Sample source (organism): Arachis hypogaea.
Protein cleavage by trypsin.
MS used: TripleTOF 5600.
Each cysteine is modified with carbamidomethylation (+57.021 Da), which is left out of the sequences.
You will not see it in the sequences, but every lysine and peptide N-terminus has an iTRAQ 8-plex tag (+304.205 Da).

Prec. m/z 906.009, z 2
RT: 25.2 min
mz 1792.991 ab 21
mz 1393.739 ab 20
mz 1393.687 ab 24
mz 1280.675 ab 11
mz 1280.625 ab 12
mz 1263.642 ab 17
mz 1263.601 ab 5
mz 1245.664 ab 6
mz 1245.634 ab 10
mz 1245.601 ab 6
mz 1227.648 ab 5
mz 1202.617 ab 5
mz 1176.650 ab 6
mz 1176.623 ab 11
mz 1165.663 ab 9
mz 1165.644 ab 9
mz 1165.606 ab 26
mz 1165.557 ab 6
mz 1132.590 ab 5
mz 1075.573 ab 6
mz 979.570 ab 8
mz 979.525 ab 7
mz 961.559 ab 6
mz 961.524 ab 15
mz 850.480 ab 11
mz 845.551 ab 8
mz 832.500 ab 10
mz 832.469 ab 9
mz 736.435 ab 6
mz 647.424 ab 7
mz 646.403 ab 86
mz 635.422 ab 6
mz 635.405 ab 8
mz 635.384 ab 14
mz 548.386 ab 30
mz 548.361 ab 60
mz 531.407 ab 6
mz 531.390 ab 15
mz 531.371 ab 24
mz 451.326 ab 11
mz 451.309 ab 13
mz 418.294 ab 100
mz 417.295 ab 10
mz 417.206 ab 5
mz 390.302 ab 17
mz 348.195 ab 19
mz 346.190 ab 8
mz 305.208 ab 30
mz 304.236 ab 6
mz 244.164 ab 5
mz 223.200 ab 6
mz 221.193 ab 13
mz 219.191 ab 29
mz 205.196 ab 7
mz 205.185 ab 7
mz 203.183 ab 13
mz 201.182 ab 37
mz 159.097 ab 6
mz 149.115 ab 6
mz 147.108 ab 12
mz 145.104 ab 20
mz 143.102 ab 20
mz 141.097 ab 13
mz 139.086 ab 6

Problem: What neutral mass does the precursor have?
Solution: 1810.003 Da; that is (m/z − 1.00728) times 2.

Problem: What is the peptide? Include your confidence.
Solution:
  IIDWENTSPK (confident, 99%)

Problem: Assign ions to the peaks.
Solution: 390.302 -> a1, 418.294 -> b1, 451.326 -> y1, 531.390 -> b2, 548.361 -> y2, 635.405 -> y3, 646.403 -> b3, 736.435 -> y4, 832.469 -> y5-H2O, 832.500 -> b4, 850.480 -> y5, 961.524 -> b5, 979.525 -> y6, 1075.573 -> b6, 1165.606 -> y7, 1176.623 -> b7, 1245.634 -> b8-H2O, 1263.601 -> y8-NH3, 1263.642 -> b8, 1280.625 -> y8, 1393.739 -> y9

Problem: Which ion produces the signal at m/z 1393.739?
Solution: At m/z 1393.739 the ion is y9, which denotes the last 9 residues (IDWENTSPK), charge 1+.

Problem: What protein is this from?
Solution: Aconitate hydratase (Ahy_A03g015651, A0A445E1C3), residues 155 to 164 (not unique: other genes encoding it, 1).

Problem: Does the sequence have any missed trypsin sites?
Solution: No, none.